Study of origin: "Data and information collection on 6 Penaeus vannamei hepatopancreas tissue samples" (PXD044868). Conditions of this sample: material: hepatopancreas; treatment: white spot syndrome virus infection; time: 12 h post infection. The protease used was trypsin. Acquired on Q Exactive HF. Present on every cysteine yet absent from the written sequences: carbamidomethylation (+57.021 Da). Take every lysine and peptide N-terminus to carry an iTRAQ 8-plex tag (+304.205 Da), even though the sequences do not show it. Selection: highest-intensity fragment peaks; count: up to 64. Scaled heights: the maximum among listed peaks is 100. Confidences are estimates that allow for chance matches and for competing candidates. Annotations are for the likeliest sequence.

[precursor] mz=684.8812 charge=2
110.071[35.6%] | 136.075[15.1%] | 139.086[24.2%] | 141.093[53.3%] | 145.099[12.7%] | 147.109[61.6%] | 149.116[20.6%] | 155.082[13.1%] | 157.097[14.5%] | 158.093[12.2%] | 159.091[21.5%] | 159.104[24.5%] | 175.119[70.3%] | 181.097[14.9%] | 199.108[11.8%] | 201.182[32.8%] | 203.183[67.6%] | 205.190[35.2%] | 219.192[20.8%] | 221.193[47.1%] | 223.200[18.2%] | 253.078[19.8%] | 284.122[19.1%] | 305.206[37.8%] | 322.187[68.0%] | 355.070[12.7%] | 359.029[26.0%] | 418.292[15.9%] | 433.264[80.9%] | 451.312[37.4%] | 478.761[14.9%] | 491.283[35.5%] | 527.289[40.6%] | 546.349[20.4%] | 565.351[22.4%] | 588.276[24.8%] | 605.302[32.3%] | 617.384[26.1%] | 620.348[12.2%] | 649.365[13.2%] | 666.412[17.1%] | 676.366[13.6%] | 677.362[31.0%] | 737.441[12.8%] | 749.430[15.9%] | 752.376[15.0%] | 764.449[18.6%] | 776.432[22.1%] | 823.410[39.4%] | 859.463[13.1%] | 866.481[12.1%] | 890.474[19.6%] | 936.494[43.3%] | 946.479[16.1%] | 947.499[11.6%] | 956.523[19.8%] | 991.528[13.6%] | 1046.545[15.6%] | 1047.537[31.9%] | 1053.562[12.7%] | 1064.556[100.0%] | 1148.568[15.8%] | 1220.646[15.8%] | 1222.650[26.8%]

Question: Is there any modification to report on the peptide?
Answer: Modifications to report: none.

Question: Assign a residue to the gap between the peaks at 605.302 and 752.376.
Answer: With a residue mass of 147.068, phenylalanine (F) matches the gap of 147.074.

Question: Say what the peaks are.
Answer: 175.12: y1, 322.19: y2, 605.30: y5, 752.38: y6, 823.41: y7, 936.49: y8, 433.26: b1, 546.35: b2, 617.38: b3, 764.45: b4, 158.09: y1-NH3, 588.28: y5-NH3, 676.37: prec-NH3²⁺, 284.12: internal-PGE

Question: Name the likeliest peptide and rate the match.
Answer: QIAFPGEFR (confidence 99%)

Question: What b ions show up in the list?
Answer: b1, b2, b3 and b4.

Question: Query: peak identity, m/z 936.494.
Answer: m/z 936.494 represents y8, namely the last 8 residues (IAFPGEFR), charge 1+.

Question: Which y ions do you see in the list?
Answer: y1, y2, y5, y6, y7 and y8.

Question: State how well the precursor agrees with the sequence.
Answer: Compared with the calculated m/z (684.8825), the error amounts to -1.9 ppm.